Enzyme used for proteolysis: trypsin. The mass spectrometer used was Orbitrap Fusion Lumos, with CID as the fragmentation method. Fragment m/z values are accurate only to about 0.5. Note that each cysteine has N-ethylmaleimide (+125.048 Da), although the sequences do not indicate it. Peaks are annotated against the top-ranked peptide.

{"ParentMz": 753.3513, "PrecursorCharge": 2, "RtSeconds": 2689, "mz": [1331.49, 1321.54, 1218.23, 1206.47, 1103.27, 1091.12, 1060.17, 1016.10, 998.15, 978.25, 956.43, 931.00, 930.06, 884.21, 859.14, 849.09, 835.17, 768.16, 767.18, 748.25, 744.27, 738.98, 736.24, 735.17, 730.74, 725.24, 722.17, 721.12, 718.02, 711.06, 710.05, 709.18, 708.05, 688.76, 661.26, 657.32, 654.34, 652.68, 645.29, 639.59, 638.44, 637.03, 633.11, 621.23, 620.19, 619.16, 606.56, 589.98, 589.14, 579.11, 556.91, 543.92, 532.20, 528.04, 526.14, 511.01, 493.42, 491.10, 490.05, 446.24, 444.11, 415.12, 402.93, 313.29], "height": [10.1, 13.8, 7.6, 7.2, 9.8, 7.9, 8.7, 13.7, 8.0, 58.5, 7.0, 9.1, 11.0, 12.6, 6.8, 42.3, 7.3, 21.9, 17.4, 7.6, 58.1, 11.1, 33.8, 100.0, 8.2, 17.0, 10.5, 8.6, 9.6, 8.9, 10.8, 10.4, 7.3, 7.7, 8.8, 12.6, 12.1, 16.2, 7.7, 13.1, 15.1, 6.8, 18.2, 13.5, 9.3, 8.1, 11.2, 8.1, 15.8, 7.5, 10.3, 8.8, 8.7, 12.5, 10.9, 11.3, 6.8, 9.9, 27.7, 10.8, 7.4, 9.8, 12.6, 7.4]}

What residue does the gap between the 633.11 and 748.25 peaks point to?
Subtraction gives 115.14, which matches the residue mass of aspartate (D) (115.03).

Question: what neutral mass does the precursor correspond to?
1504.688 Da, from (m/z − 1.00728) × 2.

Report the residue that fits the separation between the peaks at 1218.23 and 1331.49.
The interval measures 113.26 and matches leucine or isoleucine (L/I), residue mass 113.08.

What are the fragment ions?
532.20 (y4+), 633.11 (y5+), 748.25 (y6+), 849.09 (y7+), 978.25 (y8+), 1206.47 (y10+), 1321.54 (y11+), 661.26 (y11++), 415.12 (b4+), 528.04 (b5+), 657.32 (b6+), 1218.23 (b11+), 1331.49 (b12+), 956.43 (b9-H2O+), 744.27 (prec-H2O++)

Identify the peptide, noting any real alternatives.
IADDLETDTDEIR
Confidence: secure

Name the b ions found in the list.
b4, b5, b6, b11 and b12.

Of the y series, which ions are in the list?
y4, y5, y6, y7, y8, y10 and y11.